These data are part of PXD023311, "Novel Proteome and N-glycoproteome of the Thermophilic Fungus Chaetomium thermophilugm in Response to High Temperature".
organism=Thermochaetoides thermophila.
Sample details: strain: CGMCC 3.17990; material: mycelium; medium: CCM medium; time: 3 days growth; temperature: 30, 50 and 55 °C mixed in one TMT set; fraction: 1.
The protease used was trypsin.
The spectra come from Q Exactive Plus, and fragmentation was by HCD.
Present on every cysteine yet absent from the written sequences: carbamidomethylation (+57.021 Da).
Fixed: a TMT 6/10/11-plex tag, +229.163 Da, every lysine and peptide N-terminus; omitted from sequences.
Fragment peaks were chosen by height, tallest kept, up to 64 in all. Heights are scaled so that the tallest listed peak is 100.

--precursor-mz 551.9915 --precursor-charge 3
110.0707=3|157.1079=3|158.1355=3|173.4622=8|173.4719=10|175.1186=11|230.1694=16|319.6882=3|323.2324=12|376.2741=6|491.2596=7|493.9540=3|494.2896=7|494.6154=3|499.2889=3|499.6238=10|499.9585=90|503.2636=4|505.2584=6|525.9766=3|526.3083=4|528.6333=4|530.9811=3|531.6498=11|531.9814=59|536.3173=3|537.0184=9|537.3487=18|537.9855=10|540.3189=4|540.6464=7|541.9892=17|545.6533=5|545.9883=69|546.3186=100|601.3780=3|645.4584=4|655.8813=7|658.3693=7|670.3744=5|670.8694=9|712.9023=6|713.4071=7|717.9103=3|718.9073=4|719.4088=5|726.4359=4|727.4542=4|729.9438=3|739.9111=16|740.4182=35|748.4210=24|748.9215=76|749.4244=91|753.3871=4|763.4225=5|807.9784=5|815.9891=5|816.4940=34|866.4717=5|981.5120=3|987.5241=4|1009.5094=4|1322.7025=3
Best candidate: no confident match